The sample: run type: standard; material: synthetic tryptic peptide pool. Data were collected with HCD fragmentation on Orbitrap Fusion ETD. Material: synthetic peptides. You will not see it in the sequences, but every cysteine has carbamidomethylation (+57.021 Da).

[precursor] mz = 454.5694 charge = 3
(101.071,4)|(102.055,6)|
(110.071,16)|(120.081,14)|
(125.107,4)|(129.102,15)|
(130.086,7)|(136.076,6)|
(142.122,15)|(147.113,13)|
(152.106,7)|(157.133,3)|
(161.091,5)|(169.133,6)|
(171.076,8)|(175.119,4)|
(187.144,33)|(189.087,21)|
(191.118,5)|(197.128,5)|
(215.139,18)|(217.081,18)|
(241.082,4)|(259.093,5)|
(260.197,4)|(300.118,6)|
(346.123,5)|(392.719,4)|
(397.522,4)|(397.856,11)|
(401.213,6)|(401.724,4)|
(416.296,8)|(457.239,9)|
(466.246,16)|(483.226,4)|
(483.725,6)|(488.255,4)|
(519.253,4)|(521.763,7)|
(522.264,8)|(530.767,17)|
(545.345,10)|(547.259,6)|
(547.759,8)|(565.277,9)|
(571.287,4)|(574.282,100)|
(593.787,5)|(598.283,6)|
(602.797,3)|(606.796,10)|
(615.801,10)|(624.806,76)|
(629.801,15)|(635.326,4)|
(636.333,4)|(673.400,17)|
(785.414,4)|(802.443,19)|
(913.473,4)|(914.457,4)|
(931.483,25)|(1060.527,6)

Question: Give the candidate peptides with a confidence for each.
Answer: LTSEEEQERLK
Chance of being right: 0.99
Alternatives: none in contention

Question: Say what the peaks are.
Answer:
Imm-Q: 101.071
Imm-E: 102.055
y1-H2O: 129.102
y1-NH3: 130.086
y1: 147.113
int(TS-CO): 161.091
int(TS-H2O): 171.076
a2: 187.144
int(TS): 189.087
b2-H2O: 197.128
b2: 215.139
int(SE): 217.081
int(EE-H2O): 241.082
int(EE): 259.093
y2: 260.197
int(SEE): 346.123
y6-H2O 2+: 392.719
y6 2+: 401.724
y3: 416.296
y7-H2O 2+: 457.239
y7 2+: 466.246
y8-H2O 2+: 521.763
y8-H2O 2+ 13C: 522.264
y8 2+: 530.767
y4: 545.345
y9-H2O 2+: 565.277
y9 2+: 574.282
y10-H2O 2+: 615.801
y10 2+: 624.806
y5: 673.400
y6-NH3: 785.414
y6: 802.443
y7-H2O: 913.473
y7-NH3: 914.457
y7: 931.483
y8: 1060.527

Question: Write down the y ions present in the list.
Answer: y1, y2, y3, y4, y5, y6, y7, y8, y9 and y10.